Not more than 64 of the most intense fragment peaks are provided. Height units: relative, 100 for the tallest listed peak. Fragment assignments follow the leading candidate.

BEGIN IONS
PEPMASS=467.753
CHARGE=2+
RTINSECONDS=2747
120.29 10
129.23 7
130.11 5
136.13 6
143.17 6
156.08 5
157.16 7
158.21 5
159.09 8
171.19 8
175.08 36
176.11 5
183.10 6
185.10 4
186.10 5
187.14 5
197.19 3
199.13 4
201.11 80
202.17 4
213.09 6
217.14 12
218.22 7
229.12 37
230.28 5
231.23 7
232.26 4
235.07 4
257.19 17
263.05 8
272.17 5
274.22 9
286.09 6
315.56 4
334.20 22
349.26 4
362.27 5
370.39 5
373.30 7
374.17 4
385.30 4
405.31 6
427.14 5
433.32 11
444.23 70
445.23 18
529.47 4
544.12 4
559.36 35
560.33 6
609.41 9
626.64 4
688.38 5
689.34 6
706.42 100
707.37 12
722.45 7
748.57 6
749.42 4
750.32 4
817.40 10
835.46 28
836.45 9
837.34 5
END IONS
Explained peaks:
120.29	immonium F
157.16	y1-H2O
175.08	y1
201.11	a2
229.12	b2
257.19	y2-NH3
274.22	y2
373.30	y3
444.23	y4
445.23	y4 13C
559.36	y5
560.33	y5 13C
688.38	y6-H2O
689.34	y6-NH3
706.42	y6
707.37	y6 13C
817.40	y7-H2O
835.46	y7
836.45	y7 13C
Plausible peptides: {"VEFDAVVR": "secure"}
Mods: none
Intensity explained: 65%
Bond coverage: 7 of 7
Source protein: Aconitate hydratase A (acnA, A0QX20)
Residues: 908-915
Neutral mass: 933.491 Da
Stretches of unproven order: none

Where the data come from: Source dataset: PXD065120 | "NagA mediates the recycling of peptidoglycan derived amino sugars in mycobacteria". The material is from Mycolicibacterium smegmatis. Sample details: material: whole cells; medium: Middlebrook 7H9; time: mid-exponential phase (OD600 0.8); genotype: wild type. Digestion: trypsin. Data were collected on Orbitrap Fusion. Expect fragment mass errors of up to 0.5 m/z.